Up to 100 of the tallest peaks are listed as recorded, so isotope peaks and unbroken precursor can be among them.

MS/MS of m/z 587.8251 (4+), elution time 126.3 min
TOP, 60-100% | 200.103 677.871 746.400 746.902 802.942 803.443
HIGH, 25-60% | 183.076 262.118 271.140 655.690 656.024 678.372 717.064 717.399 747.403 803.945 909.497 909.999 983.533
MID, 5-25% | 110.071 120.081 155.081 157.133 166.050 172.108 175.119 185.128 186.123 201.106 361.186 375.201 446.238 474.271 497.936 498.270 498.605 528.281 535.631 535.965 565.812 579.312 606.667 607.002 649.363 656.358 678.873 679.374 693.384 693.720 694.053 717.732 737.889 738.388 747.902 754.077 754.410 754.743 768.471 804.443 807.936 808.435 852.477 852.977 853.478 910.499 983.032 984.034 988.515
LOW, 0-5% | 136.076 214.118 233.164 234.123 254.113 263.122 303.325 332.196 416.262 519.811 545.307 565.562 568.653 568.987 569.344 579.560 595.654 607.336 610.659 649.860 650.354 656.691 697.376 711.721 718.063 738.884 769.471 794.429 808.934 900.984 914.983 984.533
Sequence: AQAIFNVLHGC[+57.0215]VNRPGGVLLGR
Estimated probability: 0.99
Other candidates: none found
Modified residues: carbamidomethylation on C11 | Precursor mass error: +0.7 ppm | Matched intensity: 91% | Cleavages seen: 13 of 21 | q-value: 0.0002 | From protein: Polysulfide reductase chain A (NAMH_1518, B9L6C0) | Residues: 371-392 | Residues whose order the peaks leave open: A1-Q2, N13-R14, P15-G21
Fragment assignments: 175.12 [y1]; 768.47 [y8]; 519.81 [y10^2+]; 569.34 [y11^2+]; 649.36 [y12^2+]; 677.87 [y13^2+]; 746.40 [y14^2+]; 497.94 [y14^3+]; 802.94 [y15^2+]; 535.63 [y15^3+]; 852.48 [y16^2+]; 568.65 [y16^3+]; 909.50 [y17^2+]; 606.67 [y17^3+]; 983.03 [y18^2+]; 655.69 [y18^3+]; 693.38 [y19^3+]; 717.06 [y20^3+]; 200.10 [b2]; 271.14 [b3]; 737.89 [y14-NH3^2+]; 794.43 [y15-NH3^2+]; 900.98 [y17-NH3^2+]; 183.08 [b2-NH3]; 254.11 [b3-NH3]; 172.11 [a2]; 155.08 [PG internal]; 157.13 [AI-CO internal]; 185.13 [AI internal]; 186.12 [NV-CO internal]; 214.12 [NV internal]; 234.12 [FN-CO internal]; 262.12 [FN internal]; 332.20 [AIF internal]; 361.19 [FNV internal]; 375.20 [IFN internal]; 446.24 [AIFN internal]; 474.27 [IFNV internal]; 110.07 [H immonium]; 120.08 [F immonium]; 201.11 [b2 iso1]; 263.12 [FN internal iso1]; 498.27 [y14^3+ iso1]; 498.61 [y14^3+ iso2]; 535.97 [y15^3+ iso1]; 568.99 [y16^3+ iso1]; 607.00 [y17^3+ iso1]; 607.34 [y17^3+ iso2]; 649.86 [y12^2+ iso1]; 656.02 [y18^3+ iso1]; 656.36 [y18^3+ iso2]; 656.69 [y18^3+ iso3]; 678.37 [y13^2+ iso1]; 678.87 [y13^2+ iso2]; 679.37 [y13^2+ iso3]; 693.72 [y19^3+ iso1]; 694.05 [y19^3+ iso2]; 717.40 [y20^3+ iso1]; 717.73 [y20^3+ iso2]; 718.06 [y20^3+ iso3]; 738.39 [y14-NH3^2+ iso1]; 738.88 [y14-NH3^2+ iso2]; 746.90 [y14^2+ iso1]; 747.40 [y14^2+ iso2]; 747.90 [y14^2+ iso3]; 769.47 [y8 iso1]; 803.44 [y15^2+ iso1]; 803.95 [y15^2+ iso2]; 804.44 [y15^2+ iso3]; 852.98 [y16^2+ iso1]; 853.48 [y16^2+ iso2]; 910.00 [y17^2+ iso1]; 910.50 [y17^2+ iso2]; 983.53 [y18^2+ iso1]; 984.03 [y18^2+ iso2]; 984.53 [y18^2+ iso3]

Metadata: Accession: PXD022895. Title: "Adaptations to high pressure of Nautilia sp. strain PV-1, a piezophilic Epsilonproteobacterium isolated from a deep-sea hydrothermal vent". The specimen is from Nautilia sp. PV-1. Recorded for this sample: strain: PV-1; material: cells; genome: NZ_CP026530. Proteins were subjected to digestion with trypsin. Run on Q Exactive HF.